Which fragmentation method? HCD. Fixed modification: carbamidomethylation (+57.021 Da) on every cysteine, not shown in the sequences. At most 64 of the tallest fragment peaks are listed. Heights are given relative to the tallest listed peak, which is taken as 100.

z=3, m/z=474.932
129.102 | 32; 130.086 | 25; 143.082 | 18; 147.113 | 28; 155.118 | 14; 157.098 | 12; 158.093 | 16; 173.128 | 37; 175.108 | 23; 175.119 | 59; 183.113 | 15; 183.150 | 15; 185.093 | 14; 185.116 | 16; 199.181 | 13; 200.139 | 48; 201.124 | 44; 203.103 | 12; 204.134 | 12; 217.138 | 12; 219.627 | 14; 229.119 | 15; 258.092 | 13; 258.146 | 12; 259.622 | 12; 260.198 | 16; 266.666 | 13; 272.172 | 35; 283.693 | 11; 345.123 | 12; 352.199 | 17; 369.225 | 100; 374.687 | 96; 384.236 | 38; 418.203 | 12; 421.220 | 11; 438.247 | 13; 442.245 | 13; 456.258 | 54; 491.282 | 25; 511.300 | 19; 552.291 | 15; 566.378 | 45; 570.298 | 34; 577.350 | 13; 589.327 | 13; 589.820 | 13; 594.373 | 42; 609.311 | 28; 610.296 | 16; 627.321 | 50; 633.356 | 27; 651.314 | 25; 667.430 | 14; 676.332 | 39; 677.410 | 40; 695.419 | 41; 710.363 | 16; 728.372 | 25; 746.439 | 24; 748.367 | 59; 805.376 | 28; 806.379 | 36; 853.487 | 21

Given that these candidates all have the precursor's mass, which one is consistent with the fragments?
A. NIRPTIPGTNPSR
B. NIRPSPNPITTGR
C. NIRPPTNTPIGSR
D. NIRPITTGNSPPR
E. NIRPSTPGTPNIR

(D)
Number of matched b and y ions: 4 for A, 2 for B, 2 for C, 12 for D and 2 for E.

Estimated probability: 99%
Peak identities:
157.098	internal SP-CO
158.093	y(1)-NH3
175.108	internal TT-CO
175.119	y(1)
185.093	internal SP
185.116	y(3)^2
200.139	a(2)
203.103	internal TT
219.627	y(4)-H2O^2
272.172	y(2)
352.199	y(3)-NH3
369.225	y(3)
384.236	b(3)
438.247	y(4)-H2O
456.258	y(4)
552.291	y(5)-H2O
566.378	a(5)
570.298	y(5)
577.350	b(5)-NH3
589.327	y(11)-H2O^2
589.820	y(11)-NH3^2
594.373	b(5)
609.311	y(6)-H2O
610.296	y(6)-NH3
627.321	y(6)
667.430	a(6)
677.410	b(6)-H2O
695.419	b(6)
710.363	y(7)-H2O
728.372	y(7)
853.487	b(8)